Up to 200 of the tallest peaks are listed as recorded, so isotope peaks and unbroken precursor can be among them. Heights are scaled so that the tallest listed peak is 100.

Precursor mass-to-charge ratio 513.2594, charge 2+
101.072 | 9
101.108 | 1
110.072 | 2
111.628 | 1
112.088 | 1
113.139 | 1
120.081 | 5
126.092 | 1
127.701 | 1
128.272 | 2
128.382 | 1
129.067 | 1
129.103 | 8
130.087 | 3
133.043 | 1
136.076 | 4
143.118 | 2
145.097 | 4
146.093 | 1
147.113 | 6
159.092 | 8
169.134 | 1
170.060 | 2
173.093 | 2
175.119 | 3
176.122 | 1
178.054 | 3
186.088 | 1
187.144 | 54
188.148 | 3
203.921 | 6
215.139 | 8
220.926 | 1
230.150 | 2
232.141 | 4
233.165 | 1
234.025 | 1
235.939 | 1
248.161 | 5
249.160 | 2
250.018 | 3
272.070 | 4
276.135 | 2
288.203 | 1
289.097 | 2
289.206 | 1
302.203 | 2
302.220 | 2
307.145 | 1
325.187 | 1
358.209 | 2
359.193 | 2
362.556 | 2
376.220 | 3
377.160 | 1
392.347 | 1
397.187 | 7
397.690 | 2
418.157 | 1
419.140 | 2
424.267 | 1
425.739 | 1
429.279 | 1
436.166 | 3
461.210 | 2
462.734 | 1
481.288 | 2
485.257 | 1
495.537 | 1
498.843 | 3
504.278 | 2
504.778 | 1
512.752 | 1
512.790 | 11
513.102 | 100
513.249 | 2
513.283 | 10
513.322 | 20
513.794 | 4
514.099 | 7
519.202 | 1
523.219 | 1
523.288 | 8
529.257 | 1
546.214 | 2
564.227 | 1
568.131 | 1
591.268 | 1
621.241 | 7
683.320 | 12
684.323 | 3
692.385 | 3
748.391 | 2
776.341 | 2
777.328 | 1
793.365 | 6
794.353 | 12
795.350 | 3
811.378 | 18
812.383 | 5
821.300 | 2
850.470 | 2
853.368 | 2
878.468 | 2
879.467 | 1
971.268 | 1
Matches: {"TLQC[+57.0215]FQTK": "99%"}
PTMs: carbamidomethylation on C4
Chemical formula: C44H72N12O14S
Mass error: +3.0 ppm
Matched intensity: 41%
Organism: Homo sapiens
Order taken from the database: none
Labelled peaks:
mz,ion
101.072,immonium Q
101.108,immonium K
120.081,immonium F
129.103,y1-H2O
130.087,y1-NH3
133.043,immonium C(cam)
147.113,y1
187.144,a2
188.148,a2 isotope
215.139,b2
230.150,y2-H2O
248.161,y2
276.135,internal FQ
289.097,internal QC[+57.0215]
325.187,b3-H2O
358.209,y3-H2O
359.193,y3-NH3
376.220,y3
397.187,y6-H2O 2+
397.690,y6-H2O 2+ isotope
436.166,internal QC[+57.0215]F
462.734,y7 2+
523.288,y4
564.227,internal QC[+57.0215]FQ
683.320,y5
684.323,y5 isotope
793.365,y6-H2O
794.353,y6-NH3
795.350,y6-NH3 isotope
811.378,y6
812.383,y6 isotope

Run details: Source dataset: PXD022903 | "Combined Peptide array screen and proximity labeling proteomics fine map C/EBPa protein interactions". Taxonomy: Homo sapiens. Experimental condition: strain: NB4; material: cells; extract: neutravidin pulldown of biotinylated proteins; method: BioID, label-free DDA, Q Exactive HF-X. Proteolysis: trypsin. The data were collected using HCD fragmentation.